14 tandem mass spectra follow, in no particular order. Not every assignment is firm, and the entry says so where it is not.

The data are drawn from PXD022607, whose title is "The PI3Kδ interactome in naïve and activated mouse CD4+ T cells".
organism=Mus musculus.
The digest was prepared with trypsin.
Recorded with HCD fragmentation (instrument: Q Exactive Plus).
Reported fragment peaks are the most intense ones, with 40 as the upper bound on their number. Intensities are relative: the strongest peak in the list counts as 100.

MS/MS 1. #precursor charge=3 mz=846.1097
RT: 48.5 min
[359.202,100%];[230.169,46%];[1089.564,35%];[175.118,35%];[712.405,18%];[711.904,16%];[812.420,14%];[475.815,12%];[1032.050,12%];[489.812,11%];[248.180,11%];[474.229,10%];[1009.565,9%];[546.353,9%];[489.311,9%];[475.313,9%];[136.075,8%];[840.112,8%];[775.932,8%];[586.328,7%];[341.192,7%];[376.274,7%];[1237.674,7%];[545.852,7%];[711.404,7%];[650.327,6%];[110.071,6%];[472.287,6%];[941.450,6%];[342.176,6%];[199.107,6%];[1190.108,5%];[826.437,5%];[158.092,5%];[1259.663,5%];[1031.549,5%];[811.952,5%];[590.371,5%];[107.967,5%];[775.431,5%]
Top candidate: (+229.16)-SGK(+229.16)YDLDFK(+229.16)SPDDPSR with a sodium ion in place of a proton (+21.982 Da) (unlocalised)
Match probability: 40%
Precursor neutral mass: 2535.307 Da
Fragment annotation: {"y1": 175.118, "y3": 359.202, "y4": 474.229, "b5": 1031.549, "b7": 1259.663, "b12 2+": 1032.050, "b13 2+": 1089.564, "y1-NH3": 158.092, "y3-H2O": 341.192, "y3-NH3": 342.176, "precursor-H2O 3+": 840.112, "imm Y": 136.075, "whole tag": 230.169}

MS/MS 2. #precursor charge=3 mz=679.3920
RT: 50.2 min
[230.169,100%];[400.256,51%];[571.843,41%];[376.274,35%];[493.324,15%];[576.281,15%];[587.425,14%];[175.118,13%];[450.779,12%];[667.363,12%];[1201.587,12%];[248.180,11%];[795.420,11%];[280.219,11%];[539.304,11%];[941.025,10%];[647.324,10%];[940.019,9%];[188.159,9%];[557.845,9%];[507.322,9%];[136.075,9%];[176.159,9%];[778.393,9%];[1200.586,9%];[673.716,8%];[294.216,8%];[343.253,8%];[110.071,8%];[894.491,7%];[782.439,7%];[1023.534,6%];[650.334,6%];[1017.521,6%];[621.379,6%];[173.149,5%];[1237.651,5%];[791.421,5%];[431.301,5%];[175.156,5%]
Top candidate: (+229.16)-K(+229.16)PDTIEVQQM(+31.99)K(+229.16)
Match probability: 90%
Calculated monoisotopic mass: 2035.1592 Da
Explained intensity: 64%
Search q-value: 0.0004
Precursor neutral mass: 2035.154 Da
Fragment annotation: {"y1": 376.274, "y2": 539.304, "y3": 667.363, "y4": 795.420, "y5": 894.491, "y6": 1023.534, "y8": 1237.651, "b1": 587.425, "b1 2+": 294.216, "b3 2+": 400.256, "b4 2+": 450.779, "b5 2+": 507.322, "b6 2+": 571.843, "b7 2+": 621.379, "y3-NH3": 650.334, "y4-NH3": 778.393, "precursor-NH3 3+": 673.716, "whole tag": 230.169}

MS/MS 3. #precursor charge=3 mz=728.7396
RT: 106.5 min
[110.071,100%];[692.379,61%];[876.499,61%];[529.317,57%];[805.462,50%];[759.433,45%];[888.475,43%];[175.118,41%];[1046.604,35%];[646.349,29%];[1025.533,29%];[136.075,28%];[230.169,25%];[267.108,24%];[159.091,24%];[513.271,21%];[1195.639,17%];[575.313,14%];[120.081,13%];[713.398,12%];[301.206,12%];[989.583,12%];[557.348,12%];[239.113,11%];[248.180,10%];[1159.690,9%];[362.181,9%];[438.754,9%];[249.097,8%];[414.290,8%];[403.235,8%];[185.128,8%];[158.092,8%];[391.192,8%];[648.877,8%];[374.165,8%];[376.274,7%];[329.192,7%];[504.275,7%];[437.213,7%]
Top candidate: unknown
Precursor neutral mass: 2183.197 Da

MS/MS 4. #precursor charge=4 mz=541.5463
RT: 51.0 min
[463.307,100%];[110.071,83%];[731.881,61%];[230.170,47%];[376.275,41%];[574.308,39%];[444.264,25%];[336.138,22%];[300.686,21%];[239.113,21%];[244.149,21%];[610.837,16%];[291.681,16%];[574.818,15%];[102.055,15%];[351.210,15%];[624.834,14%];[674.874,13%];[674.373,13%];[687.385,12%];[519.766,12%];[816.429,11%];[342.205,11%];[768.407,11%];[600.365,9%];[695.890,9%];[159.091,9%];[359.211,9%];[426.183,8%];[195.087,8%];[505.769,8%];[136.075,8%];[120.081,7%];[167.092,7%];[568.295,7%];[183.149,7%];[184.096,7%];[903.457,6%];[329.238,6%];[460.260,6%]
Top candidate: (+229.16)-ETNLESLPLVDTHSK(+229.16) and a sodium ion in place of a proton (+21.982 Da), position not fixed by the fragments
Match probability: 90%
Organism: Mus musculus
Precursor neutral mass: 2162.156 Da
Fragment annotation: {"y1": 376.275, "y2": 463.307, "y3": 600.365, "y3 2+": 300.686, "y4 2+": 351.210, "y10 2+": 674.373, "b1": 359.211, "b2": 460.260, "b4": 687.385, "b5": 816.429, "b6": 903.457, "y3-H2O 2+": 291.681, "y4-H2O 2+": 342.205, "internal-TH": 239.113, "imm E": 102.055, "imm H": 110.071, "whole tag": 230.170, "y10 2+ isotope": 674.874}

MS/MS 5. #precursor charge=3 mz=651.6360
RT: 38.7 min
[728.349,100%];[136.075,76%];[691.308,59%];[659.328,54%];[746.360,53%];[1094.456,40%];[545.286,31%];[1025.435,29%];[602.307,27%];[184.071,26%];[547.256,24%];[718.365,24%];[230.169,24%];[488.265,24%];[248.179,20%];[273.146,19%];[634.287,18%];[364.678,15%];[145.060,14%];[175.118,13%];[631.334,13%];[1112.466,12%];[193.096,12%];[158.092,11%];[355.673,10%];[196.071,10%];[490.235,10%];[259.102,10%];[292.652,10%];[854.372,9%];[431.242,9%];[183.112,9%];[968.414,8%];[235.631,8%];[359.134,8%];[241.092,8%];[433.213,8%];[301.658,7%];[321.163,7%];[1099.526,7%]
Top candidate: (+229.16)-GGSGGGGSIS(-18.01)GGGYGSGGGSGGR
Match probability: 65%
Next best: (+229.16)-GGSGGGGS(-18.01)ISGGGYGSGGGSGGR 20%
These differ only in where the modification sits.
Organism: Homo sapiens
Precursor neutral mass: 1951.886 Da
Fragment annotation, assuming the first: {"y1": 175.118, "y5": 433.213, "y6": 490.235, "y7": 547.256, "y8": 634.287, "y9": 691.308, "y10": 854.372, "y12": 968.414, "y13": 1025.435, "y14": 1094.456, "b3": 431.242, "b4": 488.265, "b5": 545.286, "b6": 602.307, "b7": 659.328, "b8": 746.360, "b13": 1099.526, "y1-NH3": 158.092, "b8-H2O": 728.349, "a7": 631.334, "a8": 718.365, "internal-GS": 145.060, "internal-IS(-18.01)": 183.112, "internal-S(-18.01)GG": 184.071, "internal-S(-18.01)GGG": 241.092, "internal-GSGG": 259.102, "imm Y": 136.075, "whole tag": 230.169}

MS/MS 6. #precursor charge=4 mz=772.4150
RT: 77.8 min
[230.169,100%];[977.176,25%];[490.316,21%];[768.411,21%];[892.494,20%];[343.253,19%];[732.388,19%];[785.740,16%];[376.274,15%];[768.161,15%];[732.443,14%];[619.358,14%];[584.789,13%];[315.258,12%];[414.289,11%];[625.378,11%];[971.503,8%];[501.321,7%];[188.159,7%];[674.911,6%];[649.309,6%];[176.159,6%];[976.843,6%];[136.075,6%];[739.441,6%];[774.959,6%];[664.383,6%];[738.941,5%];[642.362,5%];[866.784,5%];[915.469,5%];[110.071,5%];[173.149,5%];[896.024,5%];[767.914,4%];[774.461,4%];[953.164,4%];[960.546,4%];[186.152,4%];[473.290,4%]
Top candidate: (+229.16)-LASYLDK(+229.16)VQALEEANNDLENK(+229.16) + a sodium ion in place of a proton (+21.982 Da) (site open)
Match probability: 90%
Organism: Homo sapiens
Precursor neutral mass: 3085.631 Da
Fragment annotation: {"y1": 376.274, "y2": 490.316, "y3": 619.358, "y4": 732.443, "y8 2+": 584.789, "y9 2+": 649.309, "y15 3+": 732.388, "y20 3+": 915.469, "b1": 343.253, "b2": 414.289, "b3": 501.321, "b4": 664.383, "b6": 892.494, "b7 2+": 625.378, "b8 2+": 674.911, "b9 2+": 738.941, "b10 2+": 774.461, "y2-NH3": 473.290, "a1": 315.258, "precursor-H2O 4+": 767.914, "precursor-NH3 4+": 768.161, "imm Y": 136.075, "whole tag": 230.169, "b9 2+ isotope": 739.441, "precursor-NH3 4+ isotope": 768.411, "b10 2+ isotope": 774.959}

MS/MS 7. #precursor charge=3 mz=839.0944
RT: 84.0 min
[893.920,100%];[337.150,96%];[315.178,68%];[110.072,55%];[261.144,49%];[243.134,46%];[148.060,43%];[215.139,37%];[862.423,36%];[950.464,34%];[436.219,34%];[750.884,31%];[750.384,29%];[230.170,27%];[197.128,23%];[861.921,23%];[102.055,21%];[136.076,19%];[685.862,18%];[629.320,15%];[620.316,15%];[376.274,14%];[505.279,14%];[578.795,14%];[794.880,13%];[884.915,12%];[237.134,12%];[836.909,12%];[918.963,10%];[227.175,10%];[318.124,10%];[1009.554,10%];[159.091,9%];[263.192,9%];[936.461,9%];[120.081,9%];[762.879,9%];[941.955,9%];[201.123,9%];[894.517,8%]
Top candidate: (+229.16)-VHVTK(+100.02)DM(+15.99)TLEGDDLILEIE
Match probability: 85%
Calculated monoisotopic mass: 2514.2614 Da
Explained intensity: 63%
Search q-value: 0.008
Precursor neutral mass: 2514.261 Da
Fragment annotation: {"y1": 148.060, "y2": 261.144, "b5": 894.517, "b6": 1009.554, "b6 2+": 505.279, "b7 2+": 578.795, "b8 2+": 629.320, "b9 2+": 685.862, "b10 2+": 750.384, "b13 2+": 893.920, "b14 2+": 950.464, "y2-H2O": 243.134, "b8-H2O 2+": 620.316, "b13-H2O 2+": 884.915, "b14-NH3 2+": 941.955, "internal-TL-H2O": 197.128, "internal-VT": 201.123, "internal-TL": 215.139, "internal-LI": 227.175, "internal-HV": 237.134, "imm E": 102.055, "imm H": 110.072, "whole tag": 230.170, "b10 2+ isotope": 750.884}

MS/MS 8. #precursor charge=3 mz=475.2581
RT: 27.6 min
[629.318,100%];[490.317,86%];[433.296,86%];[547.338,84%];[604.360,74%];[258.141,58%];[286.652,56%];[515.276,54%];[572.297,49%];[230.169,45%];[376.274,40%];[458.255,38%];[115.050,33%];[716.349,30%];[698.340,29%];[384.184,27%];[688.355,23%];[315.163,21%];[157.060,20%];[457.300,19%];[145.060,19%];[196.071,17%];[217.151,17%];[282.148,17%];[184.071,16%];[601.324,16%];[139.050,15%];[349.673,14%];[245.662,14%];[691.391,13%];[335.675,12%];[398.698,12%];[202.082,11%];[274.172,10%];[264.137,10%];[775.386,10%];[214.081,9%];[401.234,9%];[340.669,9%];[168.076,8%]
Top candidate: (+229.16)-GGGGGGGGRSRYR via the M+1 peak
Match probability: 50%
Precursor neutral mass: 1422.752 Da (M+1 peak)
Fragment annotation: {"b3": 401.234, "b4": 458.255, "b5": 515.276, "b6": 572.297, "b7": 629.318, "a7": 601.324, "whole tag": 230.169}

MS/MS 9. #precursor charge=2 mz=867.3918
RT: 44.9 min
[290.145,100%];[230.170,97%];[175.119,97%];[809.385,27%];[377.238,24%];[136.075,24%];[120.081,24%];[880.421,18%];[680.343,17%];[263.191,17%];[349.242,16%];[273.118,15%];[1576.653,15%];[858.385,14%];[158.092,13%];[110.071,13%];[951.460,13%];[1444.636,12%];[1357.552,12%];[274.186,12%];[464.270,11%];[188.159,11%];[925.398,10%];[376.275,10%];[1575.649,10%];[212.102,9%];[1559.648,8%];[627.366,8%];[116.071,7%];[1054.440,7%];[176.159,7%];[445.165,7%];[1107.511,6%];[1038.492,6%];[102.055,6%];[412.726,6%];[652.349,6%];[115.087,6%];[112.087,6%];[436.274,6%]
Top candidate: (+229.16)-FSSQ(+0.98)EAASSFGDDR
Match probability: 98%
Calculated monoisotopic mass: 1732.7743 Da
Explained intensity: 78%
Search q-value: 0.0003
Organism: Mus musculus
Precursor neutral mass: 1732.769 Da
Fragment annotation: {"y1": 175.119, "y2": 290.145, "y9": 925.398, "y10": 1054.440, "y13": 1357.552, "b1": 377.238, "b2": 464.270, "b4": 680.343, "b5": 809.385, "b6": 880.421, "b7": 951.460, "b8": 1038.492, "b12": 1444.636, "y1-NH3": 158.092, "y2-NH3": 273.118, "y4-NH3": 445.165, "b9-H2O": 1107.511, "a1": 349.242, "a2": 436.274, "a4": 652.349, "precursor-H2O 2+": 858.385, "imm E": 102.055, "imm R-NH3": 112.087, "imm F": 120.081, "whole tag": 230.170}

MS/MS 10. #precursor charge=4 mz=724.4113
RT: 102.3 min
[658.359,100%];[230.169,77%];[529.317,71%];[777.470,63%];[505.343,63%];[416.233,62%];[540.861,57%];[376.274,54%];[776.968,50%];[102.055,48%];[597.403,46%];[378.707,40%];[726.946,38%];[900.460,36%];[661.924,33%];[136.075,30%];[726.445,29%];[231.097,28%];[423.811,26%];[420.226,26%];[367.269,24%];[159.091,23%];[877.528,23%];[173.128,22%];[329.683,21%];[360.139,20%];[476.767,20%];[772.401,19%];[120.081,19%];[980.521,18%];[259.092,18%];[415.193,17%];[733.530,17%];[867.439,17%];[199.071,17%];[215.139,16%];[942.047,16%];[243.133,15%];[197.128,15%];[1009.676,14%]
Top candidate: (+229.16)-DLEMQIEQLNEELAYLK(+229.16)K(+229.16)
Match probability: 90%
Calculated monoisotopic mass: 2893.6079 Da
Explained intensity: 41%
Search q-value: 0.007
Organism: Mus musculus
Precursor neutral mass: 2893.616 Da
Cleavage: one end was not made by the enzyme
Fragment annotation: {"y1": 376.274, "y2": 733.530, "y2 2+": 367.269, "y3 2+": 423.811, "y4": 1009.676, "y4 2+": 505.343, "y5 2+": 540.861, "y6 2+": 597.403, "y7 2+": 661.924, "y8 2+": 726.445, "imm E": 102.055, "imm Y": 136.075, "whole tag": 230.169, "y8 2+ isotope": 726.946}

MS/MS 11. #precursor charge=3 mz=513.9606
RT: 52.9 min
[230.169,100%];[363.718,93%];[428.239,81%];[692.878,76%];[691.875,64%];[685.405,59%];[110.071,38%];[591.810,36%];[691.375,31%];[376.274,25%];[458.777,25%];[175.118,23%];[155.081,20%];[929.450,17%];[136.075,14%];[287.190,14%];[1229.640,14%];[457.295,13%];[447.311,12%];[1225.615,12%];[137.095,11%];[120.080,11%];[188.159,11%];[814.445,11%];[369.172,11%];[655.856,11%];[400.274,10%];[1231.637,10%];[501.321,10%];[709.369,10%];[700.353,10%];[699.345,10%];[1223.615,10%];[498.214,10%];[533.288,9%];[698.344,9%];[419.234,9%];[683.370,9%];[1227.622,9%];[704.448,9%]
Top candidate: (+229.16)-GLGLDESGLAK(+229.16) + a sodium ion in place of a proton (+21.982 Da) (site open)
Match probability: 90%
Organism: Mus musculus
Precursor neutral mass: 1538.860 Da
Fragment annotation: {"y1": 376.274, "y2": 447.311, "y5": 704.448, "y6 2+": 428.239, "b1": 287.190, "b2": 400.274, "b3": 457.295, "b5": 685.405, "y6-H2O 2+": 419.234, "y8-H2O 2+": 533.288, "whole tag": 230.169}

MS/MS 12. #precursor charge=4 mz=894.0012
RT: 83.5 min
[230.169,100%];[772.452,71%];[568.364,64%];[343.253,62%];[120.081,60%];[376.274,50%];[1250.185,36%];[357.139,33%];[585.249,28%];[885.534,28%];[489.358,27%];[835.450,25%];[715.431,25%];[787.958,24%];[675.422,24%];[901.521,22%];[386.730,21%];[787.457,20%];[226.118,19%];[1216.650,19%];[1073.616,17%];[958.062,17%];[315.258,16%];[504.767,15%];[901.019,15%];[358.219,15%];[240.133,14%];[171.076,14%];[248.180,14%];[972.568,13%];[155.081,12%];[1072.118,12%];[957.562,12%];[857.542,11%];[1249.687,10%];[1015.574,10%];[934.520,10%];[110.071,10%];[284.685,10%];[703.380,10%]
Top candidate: (+229.16)-LPQFGISTPGSDLDINIK(+229.16)GPQVC(+57.02)GELK(+229.16) via the M+2 peak
Match probability: 98%
Calculated monoisotopic mass: 3569.9736 Da
Explained intensity: 86%
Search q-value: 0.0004
Organism: Mus musculus
Precursor neutral mass: 3571.976 Da (M+2 peak)
Fragment annotation: {"y1": 376.274, "y2": 489.358, "y4": 675.422, "y5": 835.450, "y6": 934.520, "y9": 1216.650, "y10 2+": 787.457, "y12 2+": 901.019, "y13 2+": 957.562, "y19 2+": 1249.687, "b1": 343.253, "b3": 568.364, "b4": 715.431, "b5": 772.452, "b6": 885.534, "b7": 972.568, "b8": 1073.616, "a1": 315.258, "a6": 857.542, "internal-PG": 155.081, "internal-PQ": 226.118, "internal-PGSD": 357.139, "internal-PGSDLD": 585.249, "imm F": 120.081, "whole tag": 230.169, "y10 2+ isotope": 787.958, "y12 2+ isotope": 901.521, "y13 2+ isotope": 958.062, "y19 2+ isotope": 1250.185}

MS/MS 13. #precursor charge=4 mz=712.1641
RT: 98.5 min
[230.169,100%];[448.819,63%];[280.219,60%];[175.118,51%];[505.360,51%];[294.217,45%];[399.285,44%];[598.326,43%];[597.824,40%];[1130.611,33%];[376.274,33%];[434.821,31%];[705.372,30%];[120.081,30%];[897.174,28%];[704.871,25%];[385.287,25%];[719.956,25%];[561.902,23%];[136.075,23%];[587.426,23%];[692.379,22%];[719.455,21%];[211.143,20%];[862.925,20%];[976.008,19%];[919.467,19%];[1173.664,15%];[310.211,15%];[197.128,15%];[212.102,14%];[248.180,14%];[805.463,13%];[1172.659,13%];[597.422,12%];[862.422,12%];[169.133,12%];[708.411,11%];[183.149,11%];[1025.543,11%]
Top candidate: (+229.16)-K(+229.16)PLVIIAEDVDGEALSTLVLNR and a sodium ion in place of a proton (+21.982 Da), position not fixed by the fragments
Match probability: 40%
Precursor neutral mass: 2844.627 Da
Fragment annotation: {"y1": 175.118, "y11 2+": 597.824, "y13 2+": 704.871, "y16 2+": 862.422, "b1": 587.426, "b1 2+": 294.217, "b3 2+": 399.285, "b4 2+": 448.819, "b5 2+": 505.360, "b6 2+": 561.902, "b7 2+": 597.422, "b9 2+": 719.455, "internal-PLV": 310.211, "whole tag": 230.169, "y11 2+ isotope": 598.326, "y13 2+ isotope": 705.372, "b9 2+ isotope": 719.956, "y16 2+ isotope": 862.925}

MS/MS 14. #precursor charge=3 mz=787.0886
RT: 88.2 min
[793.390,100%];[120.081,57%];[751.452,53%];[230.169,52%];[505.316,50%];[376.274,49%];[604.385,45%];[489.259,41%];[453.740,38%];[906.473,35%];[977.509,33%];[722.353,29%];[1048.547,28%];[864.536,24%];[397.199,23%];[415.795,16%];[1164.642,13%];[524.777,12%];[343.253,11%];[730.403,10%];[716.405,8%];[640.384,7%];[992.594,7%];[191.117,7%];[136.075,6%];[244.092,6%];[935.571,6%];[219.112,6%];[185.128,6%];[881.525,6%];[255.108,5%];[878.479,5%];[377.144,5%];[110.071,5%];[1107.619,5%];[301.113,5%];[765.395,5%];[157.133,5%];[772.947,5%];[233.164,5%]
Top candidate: (+229.16)-WVGGLGPNTSLAALAREFDR
Match probability: 30%
Precursor neutral mass: 2358.244 Da
Fragment annotation: {"y3 2+": 219.112, "y5": 722.353, "y6": 793.390, "y6 2+": 397.199, "y7": 906.473, "y7 2+": 453.740, "y8": 977.509, "y8 2+": 489.259, "y9": 1048.547, "y9 2+": 524.777, "internal-LA-CO": 157.133, "internal-LA": 185.128, "imm F": 120.081, "whole tag": 230.169}